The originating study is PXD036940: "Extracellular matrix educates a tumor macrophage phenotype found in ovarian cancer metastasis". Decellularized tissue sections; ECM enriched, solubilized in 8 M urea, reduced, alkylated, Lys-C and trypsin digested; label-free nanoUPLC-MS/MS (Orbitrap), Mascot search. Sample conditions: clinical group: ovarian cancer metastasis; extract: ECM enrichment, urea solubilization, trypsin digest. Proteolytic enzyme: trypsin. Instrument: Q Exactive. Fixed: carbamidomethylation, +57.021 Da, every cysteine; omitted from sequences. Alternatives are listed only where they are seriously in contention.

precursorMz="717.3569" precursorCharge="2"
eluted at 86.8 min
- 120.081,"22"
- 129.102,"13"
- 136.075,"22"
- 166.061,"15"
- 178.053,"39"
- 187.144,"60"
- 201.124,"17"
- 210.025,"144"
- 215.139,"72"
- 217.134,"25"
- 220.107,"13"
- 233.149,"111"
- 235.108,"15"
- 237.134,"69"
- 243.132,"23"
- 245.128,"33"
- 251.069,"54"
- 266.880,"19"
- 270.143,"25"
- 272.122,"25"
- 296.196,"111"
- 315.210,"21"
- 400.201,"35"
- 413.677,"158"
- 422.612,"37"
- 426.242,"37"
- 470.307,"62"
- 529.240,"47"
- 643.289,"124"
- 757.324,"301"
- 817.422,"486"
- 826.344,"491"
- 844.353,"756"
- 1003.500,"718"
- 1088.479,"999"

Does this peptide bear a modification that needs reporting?
Negative.

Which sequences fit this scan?
- VHYENNSPFLTI (99%)

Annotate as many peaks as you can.
y2	233.149
b2	237.134
b3	400.201
b4	529.240
b5	643.289
b6	757.324
b7	844.353
b9	1088.479
y2-H2O	215.139
b7-H2O	826.344
b7-H2O²⁺	413.677
PF-CO internal	217.134
PF internal	245.128
immonium F	120.081
immonium Y	136.075

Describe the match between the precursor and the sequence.
Calculated m/z 717.3566 implies an error of +0.4 ppm.